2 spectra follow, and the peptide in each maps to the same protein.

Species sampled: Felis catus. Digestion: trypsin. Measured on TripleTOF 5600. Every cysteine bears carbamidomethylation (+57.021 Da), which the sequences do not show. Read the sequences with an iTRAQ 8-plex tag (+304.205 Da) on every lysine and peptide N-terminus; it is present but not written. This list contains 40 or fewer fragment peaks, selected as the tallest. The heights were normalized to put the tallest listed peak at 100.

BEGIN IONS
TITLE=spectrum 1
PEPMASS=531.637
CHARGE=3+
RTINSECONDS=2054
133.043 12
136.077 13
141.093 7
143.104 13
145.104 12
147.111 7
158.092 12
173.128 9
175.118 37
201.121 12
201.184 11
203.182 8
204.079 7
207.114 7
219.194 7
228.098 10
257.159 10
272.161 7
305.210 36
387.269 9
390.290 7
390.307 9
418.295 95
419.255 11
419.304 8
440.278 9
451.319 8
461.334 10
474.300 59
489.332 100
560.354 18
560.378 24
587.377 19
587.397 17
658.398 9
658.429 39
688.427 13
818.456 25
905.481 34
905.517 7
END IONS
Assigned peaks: 175.118 is y1 +R, 387.269 is y3 +LV, 474.300 is y4 +S, 587.397 is y5 +L, 658.429 is y6 +A, 818.456 is y7 +C, 905.481 is y8 +S, 418.295 is b1 +L, 489.332 is b2 +A, 560.378 is b3 +A, 688.427 is b4 +Q, 158.092 is y1-NH3, 257.159 is y2-NH3, 390.307 is a1, 461.334 is a2, 173.128 is internal-LS-CO, 201.121 is internal-LS, 272.161 is internal-ALS, 133.043 is imm. C(cam), 305.210 is intact tag
Proposed peptide: LAAQSCALSLVR - high

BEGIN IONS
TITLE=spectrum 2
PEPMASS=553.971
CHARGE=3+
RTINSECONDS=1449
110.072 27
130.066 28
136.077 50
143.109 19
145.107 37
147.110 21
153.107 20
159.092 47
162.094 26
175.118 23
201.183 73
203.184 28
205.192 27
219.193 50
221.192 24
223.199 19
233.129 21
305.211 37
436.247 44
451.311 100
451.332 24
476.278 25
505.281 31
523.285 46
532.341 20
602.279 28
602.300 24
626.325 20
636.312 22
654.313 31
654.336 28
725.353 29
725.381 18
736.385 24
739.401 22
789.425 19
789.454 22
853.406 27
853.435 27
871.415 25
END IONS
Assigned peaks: 451.311 is y1 +K, 436.247 is b1 +M, 523.285 is b2 +S, 654.336 is b3 +M, 725.353 is b4 +A, 853.435 is b5 +Q, 505.281 is b2-H2O, 636.312 is b3-H2O, 626.325 is a3, 305.211 is intact tag
Proposed peptide: MSMAQLNEK - high

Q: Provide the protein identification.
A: RNA helicase (DHX9, A0ABI7WE28).

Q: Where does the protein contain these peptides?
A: LAAQSCALSLVR (238-249), MSMAQLNEK (623-631).

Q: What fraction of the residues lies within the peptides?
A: covered=21; length=1336 residues; coverage=2%